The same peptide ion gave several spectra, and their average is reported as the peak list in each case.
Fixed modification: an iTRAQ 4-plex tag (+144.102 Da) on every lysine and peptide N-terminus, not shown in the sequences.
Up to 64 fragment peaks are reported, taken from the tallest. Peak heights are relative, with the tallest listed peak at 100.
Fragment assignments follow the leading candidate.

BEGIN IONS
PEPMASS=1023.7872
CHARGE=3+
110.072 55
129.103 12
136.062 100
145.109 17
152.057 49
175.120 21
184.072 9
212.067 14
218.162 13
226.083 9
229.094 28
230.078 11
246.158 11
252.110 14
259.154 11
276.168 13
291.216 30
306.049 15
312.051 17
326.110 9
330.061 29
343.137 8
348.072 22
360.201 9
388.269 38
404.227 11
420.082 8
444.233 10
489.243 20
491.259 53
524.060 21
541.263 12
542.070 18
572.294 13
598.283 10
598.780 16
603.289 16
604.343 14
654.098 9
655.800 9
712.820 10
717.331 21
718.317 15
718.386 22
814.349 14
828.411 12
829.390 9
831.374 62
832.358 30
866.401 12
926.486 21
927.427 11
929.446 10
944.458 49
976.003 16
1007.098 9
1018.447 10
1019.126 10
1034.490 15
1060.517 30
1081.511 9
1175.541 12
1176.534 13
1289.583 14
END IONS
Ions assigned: y(1) at 175.120 | y(2) at 276.168 | y(3) at 404.227 | y(4) at 491.259 | y(5) at 604.343 | y(6) at 718.386 | y(9) at 1060.517 | y(10) at 1175.541 | y(11) at 1289.583 | b(1) at 246.158 | b(2) at 360.201 | b(3) at 489.243 | b(4) at 603.289 | b(5) at 717.331 | b(6) at 831.374 | b(7) at 944.458 | b(8) at 1081.511 | b(8)^2+ at 541.263 | b(9)^2+ at 598.283 | y(8)-NH3 at 929.446 | b(6)-NH3 at 814.349 | b(7)-NH3 at 927.427 | a(1) at 218.162 | int. NN at 229.094 | int. ND at 230.078 | int. HN at 252.110 | int. NNN at 343.137 | imm. H at 110.072 | whole tag at 145.109 | y(10) isotope at 1176.534
Possible sequences:
1. TNENNNIHNNNNNENDNNNNISQTR | 99%
Modifications: only the fixed ones
Molecular formula: C114[13C]3H185N46[15N]O51
Backbone bonds with an ion: 18 of 24
Order not fixed by the main ion series: N10-E14

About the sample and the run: Derived from Plasmodium falciparum. Ion dissociation was performed by HCD.